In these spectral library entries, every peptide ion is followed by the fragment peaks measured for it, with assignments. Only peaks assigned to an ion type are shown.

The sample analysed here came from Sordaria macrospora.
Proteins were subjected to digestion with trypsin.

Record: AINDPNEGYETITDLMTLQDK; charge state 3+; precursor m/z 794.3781
-----
- 185.128 : 18 b2
- 187.144 : 11 int. TI-CO
- 202.083 : 2 int. ND-CO
- 212.104 : 5 int. PN
- 213.087 : 4 int. DP
- 215.138 : 7 int. TI
- 217.081 : 6 int. TD
- 230.077 : 5 int. ND
- 244.093 : 6 int. NE
- 262.139 : 14 y2
- 330.166 : 7 int. ITD
- 341.145 : 11 int. PNE
- 372.188 : 10 y3-H2O
- 373.170 : 13 y3-NH3
- 390.198 : 18 y3
- 398.169 : 5 int. PNEG
- 414.198 : 14 b4
- 431.213 : 2 int. TITD
- 458.224 : 3 int. TLQD
- 461.206 : 2 int. TDLM
- 503.283 : 25 y4
- 561.231 : 4 int. PNEGY
- 586.313 : 3 y5-H2O
- 604.330 : 41 y5
- 690.270 : 7 int. PNEGYE
- 717.357 : 4 y6-H2O
- 735.370 : 51 y6
- 754.336 : 11 b7
- 811.360 : 12 b8
- 848.455 : 32 y7
- 957.402 : 5 b9-NH3
- 963.484 : 47 y8
- 974.419 : 12 b9
- 1046.510 : 3 y9-H2O
- 1047.503 : 5 y9-NH3
- 1064.527 : 100 y9
- 1086.435 : 4 b10-NH3
- 1103.469 : 11 b10
- 1177.619 : 16 y10
- 1186.495 : 27 b11-H2O
- 1204.515 : 25 b11
- 1278.657 : 14 y11
- 1389.703 : 4 y12-H2O
- 1407.698 : 3 y12
- 1533.676 : 3 b14
-----
Reliability: 99%